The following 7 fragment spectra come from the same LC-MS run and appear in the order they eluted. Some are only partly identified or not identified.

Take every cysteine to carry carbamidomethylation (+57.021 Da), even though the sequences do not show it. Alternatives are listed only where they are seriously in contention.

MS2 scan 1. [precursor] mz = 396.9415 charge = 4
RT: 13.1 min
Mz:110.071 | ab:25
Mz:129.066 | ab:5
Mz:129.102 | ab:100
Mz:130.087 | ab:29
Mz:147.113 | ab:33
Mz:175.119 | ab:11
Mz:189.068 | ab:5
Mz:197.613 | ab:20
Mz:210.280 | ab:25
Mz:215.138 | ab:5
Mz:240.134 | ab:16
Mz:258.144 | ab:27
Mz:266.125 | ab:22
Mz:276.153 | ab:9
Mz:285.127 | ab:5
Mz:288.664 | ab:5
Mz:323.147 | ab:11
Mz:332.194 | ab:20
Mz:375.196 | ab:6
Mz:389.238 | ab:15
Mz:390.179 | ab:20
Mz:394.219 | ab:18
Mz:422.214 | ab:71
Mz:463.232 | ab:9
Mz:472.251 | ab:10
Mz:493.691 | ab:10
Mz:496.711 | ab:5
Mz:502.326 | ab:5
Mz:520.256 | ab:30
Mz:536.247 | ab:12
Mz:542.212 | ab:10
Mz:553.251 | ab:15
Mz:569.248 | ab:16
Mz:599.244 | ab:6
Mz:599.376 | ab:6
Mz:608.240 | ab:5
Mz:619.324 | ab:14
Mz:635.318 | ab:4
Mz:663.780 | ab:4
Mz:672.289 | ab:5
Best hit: LKECCEKPLLEK + a calcium ion in place of two protons (+37.947 Da) (site open)
Confidence: 90%
Runners-up: none found
Taxon: Homo sapiens; Precursor neutral mass: 1583.737 Da
Peaks accounted for:
129.10 → y1-H2O
130.09 → y1-NH3
147.11 → y1
258.14 → y2-H2O
276.15 → y2
389.24 → y3
493.69 → b7 2+
502.33 → y4
542.21 → b8 2+
599.38 → y5
663.78 → y10-NH3 2+
672.29 → y10 2+

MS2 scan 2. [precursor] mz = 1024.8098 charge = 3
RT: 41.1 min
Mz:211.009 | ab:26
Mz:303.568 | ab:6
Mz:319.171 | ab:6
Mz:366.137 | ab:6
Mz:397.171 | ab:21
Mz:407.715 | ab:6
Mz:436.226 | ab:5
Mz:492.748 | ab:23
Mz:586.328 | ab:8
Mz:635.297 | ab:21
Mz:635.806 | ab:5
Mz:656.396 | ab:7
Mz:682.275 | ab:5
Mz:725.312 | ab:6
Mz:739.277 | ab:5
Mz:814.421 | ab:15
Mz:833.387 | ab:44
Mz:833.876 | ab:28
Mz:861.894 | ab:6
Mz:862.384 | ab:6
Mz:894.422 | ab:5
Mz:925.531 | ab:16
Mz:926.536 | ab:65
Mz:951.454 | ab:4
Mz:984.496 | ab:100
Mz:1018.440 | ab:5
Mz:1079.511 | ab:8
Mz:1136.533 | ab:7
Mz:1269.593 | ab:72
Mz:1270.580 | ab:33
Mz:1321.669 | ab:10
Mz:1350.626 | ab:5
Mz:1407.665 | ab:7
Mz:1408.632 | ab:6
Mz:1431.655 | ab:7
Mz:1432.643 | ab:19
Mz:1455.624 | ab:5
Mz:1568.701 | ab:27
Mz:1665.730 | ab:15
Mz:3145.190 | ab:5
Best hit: GPQGLQGQQGGAGP[Oxidation]TGPP[Oxidation]GEP[Oxidation]GDP[Oxidation]GPMGPIGSR
Confidence: 40%
Runners-up: something else 60%
Precursor neutral mass: 3071.408 Da
Peaks accounted for:
319.17 → y3
397.17 → internal PP[Oxidation]GE
407.72 → y8 2+
436.23 → y9 2+
492.75 → y10 2+
586.33 → y6
635.30 → y13 2+
814.42 → y8
833.39 → y17 2+
861.89 → y18 2+
951.45 → b10
984.50 → y10
1079.51 → b12
1136.53 → b13
1269.59 → y13
1350.63 → b15
1407.67 → b16
1568.70 → y16
1665.73 → y17

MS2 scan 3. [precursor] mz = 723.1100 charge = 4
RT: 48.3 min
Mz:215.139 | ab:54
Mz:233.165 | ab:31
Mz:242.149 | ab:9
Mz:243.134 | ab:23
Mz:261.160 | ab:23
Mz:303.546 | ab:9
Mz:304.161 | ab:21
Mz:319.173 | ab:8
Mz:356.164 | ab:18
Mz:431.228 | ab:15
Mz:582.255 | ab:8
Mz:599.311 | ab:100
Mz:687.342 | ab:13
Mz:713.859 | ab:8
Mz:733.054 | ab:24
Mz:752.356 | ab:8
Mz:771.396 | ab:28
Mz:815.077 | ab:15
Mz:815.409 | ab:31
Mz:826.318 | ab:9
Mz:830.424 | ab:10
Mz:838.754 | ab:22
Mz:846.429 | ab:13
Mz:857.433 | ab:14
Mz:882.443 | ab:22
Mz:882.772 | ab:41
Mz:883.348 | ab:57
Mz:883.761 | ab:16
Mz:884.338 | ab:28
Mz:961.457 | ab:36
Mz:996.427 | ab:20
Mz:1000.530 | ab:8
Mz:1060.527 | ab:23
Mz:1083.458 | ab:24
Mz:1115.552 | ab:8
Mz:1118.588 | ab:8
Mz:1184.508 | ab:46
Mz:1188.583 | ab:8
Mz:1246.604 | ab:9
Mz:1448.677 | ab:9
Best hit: EIMAMN[Deamidated]GNRPIPHIDPSRPMTPQQR isolated at M+2
Confidence: 75%
Runners-up: EIMAMNGN[Deamidated]RPIPHIDPSRPMTPQQR isolated at M+2 15%
Taxon: Homo sapiens; Precursor neutral mass: 2888.411 Da (M+2 peak)
Peaks accounted for, taking the likeliest candidate:
215.14 → a2
243.13 → b2
356.16 → b3-H2O
599.31 → y10 2+
733.05 → y19 3+
771.40 → y20 3+
815.08 → y21 3+
815.41 → y21 3+ isotope
830.42 → y14 2+
838.75 → y22 3+
857.43 → y7
882.44 → y23 3+
882.77 → y23 3+ isotope

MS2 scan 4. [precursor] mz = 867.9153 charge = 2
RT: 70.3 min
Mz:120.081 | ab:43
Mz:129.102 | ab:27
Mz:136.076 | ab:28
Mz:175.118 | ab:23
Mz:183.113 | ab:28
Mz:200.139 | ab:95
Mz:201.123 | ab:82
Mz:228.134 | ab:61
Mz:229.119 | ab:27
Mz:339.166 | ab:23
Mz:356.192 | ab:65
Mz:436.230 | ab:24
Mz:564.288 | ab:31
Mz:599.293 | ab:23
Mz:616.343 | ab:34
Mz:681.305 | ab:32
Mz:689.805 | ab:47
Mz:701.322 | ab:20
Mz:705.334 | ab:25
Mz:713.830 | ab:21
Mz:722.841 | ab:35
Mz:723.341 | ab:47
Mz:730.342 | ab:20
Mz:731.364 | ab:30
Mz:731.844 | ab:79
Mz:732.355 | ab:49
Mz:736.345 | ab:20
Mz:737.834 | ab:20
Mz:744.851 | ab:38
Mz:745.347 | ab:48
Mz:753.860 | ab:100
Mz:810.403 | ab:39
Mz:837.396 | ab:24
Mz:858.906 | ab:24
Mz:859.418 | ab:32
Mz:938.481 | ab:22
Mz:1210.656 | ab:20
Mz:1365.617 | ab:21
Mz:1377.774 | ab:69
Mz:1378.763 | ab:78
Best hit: DLPPDTTLLDLQNNK with a calcium ion in place of two protons (+37.947 Da) (unlocalised)
Confidence: 40%
Runners-up: something else 60%
Precursor neutral mass: 1733.816 Da
Peaks accounted for:
129.10 → y1-H2O
201.12 → a2
229.12 → b2
356.19 → internal LQN
616.34 → y5
705.33 → y12 2+
731.36 → y6
744.85 → y13-H2O 2+
745.35 → y13-NH3 2+
753.86 → y13 2+
810.40 → y14 2+
858.91 → p-H2O 2+

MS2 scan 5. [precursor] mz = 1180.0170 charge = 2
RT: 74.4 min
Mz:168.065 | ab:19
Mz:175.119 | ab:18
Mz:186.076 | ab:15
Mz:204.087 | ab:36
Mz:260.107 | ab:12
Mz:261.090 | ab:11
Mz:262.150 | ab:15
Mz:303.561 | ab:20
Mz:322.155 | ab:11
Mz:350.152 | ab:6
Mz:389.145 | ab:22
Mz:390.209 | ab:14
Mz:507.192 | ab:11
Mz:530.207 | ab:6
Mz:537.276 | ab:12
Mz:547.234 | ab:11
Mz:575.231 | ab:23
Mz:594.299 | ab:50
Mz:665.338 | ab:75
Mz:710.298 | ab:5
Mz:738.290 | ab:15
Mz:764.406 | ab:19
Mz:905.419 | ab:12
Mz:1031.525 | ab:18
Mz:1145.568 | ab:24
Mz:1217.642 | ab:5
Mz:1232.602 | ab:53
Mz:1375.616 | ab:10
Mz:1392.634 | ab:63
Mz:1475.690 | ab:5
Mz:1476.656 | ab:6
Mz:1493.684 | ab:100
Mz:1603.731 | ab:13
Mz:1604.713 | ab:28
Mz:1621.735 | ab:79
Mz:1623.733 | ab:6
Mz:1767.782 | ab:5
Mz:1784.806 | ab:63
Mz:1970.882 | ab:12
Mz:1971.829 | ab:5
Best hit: AGMEWYQTCSNN[Ammonia-loss]GLVAGFQSR
Confidence: 65%
Runners-up: AGMEWYQTCSN[Ammonia-loss]NGLVAGFQSR 5%; something else 30%
Precursor neutral mass: 2358.019 Da
Peaks accounted for, taking the likeliest candidate:
175.12 → y1
260.11 → b3
261.09 → internal ME
262.15 → y2
322.16 → internal WY-CO
350.15 → internal WY
389.15 → b4
390.21 → y3
537.28 → y4
547.23 → a5
575.23 → b5
594.30 → y5
665.34 → y6
710.30 → a6
738.29 → b6
764.41 → y7
1031.53 → y10
1145.57 → y11
1232.60 → y12
1375.62 → y13-NH3
1392.63 → y13
1476.66 → y14-NH3
1493.68 → y14
1603.73 → y15-H2O
1604.71 → y15-NH3
1621.74 → y15
1767.78 → y16-NH3
1784.81 → y16
1970.88 → y17

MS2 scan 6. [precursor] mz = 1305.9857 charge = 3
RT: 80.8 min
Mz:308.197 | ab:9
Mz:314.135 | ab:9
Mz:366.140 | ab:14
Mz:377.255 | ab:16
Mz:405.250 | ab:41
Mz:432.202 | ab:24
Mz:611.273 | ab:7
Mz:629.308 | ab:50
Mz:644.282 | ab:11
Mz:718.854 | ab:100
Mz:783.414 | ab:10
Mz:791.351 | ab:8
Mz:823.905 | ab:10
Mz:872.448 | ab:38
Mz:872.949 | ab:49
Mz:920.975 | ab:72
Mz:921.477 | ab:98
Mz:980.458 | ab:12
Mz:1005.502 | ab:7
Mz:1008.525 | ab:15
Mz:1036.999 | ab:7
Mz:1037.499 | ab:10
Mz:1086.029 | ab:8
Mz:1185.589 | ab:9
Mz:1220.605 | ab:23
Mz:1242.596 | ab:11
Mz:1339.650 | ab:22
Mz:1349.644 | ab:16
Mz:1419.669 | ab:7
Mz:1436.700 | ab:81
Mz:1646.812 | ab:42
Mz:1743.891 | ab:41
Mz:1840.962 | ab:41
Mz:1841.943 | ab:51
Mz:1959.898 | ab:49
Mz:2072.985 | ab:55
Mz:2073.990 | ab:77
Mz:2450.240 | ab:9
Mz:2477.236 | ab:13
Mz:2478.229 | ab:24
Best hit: PRPTPSFPQPDEPAEPTDLPPPLPPGPPSIFPDCPR isolated at M+3
Confidence: 90%
Runners-up: none found
Precursor neutral mass: 3914.935 Da (M+3 peak)
Peaks accounted for:
308.20 → internal LPP
314.14 → y5-NH3 2+
405.25 → internal LPPP
432.20 → y3
644.28 → y5
718.85 → y13 2+
783.41 → b7
791.35 → y6
872.45 → y16 2+
872.95 → y16 2+ isotope
920.98 → y17 2+
921.48 → y17 2+ isotope
980.46 → b18 2+
1008.53 → b9
1037.00 → b19 2+
1037.50 → b19 2+ isotope
1220.61 → b11
1242.60 → y11
1339.65 → y12
1349.64 → b12
1419.67 → y13-NH3
1436.70 → y13
1743.89 → y16
1959.90 → b18
2072.99 → b19
2073.99 → b19 isotope
2477.24 → b23
2478.23 → b23 isotope

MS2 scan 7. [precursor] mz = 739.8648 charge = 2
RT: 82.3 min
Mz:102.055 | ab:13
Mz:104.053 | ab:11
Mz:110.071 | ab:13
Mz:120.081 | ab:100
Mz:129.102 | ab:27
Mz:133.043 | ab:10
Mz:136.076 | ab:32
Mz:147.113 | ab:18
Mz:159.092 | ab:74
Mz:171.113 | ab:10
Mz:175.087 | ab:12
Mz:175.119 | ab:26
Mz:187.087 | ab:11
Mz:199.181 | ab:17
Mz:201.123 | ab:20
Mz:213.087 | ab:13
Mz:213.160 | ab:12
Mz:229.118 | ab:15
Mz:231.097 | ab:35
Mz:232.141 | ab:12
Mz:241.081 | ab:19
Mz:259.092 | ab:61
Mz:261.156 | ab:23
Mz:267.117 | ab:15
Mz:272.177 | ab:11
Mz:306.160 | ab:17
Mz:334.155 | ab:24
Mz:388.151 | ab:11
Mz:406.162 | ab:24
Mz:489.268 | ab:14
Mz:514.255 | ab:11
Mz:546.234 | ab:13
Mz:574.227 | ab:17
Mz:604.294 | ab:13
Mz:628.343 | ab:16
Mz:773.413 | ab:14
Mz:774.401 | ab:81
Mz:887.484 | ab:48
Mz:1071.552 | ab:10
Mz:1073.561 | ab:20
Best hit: EEFWLGLDN[Deamidated]LNK
Confidence: 90%
Runners-up: EEFWLGLDNLN[Deamidated]K 10%
Taxon: Homo sapiens; Precursor neutral mass: 1477.715 Da
Peaks accounted for, taking the likeliest candidate:
102.06 → a1
120.08 → Imm-F
129.10 → y1-H2O
147.11 → y1
159.09 → Imm-W
171.11 → internal LG
201.12 → internal LD-CO
229.12 → internal LD
231.10 → a2
241.08 → b2-H2O
259.09 → b2
261.16 → y2
306.16 → internal FW-CO
334.16 → internal FW
388.15 → b3-H2O
406.16 → b3
489.27 → y4
574.23 → b4-H2O
604.29 → y5
774.40 → y7
887.48 → y8
1073.56 → y9

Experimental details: The sample was obtained from Homo sapiens. Conditions of this sample: material: aortic valve leaflet; extract: 4 M guanidine hydrochloride extract (core matrisome), deglycosylated. Cleaved with trypsin. Fragmentation was carried out by HCD, with Q Exactive HF as the instrument.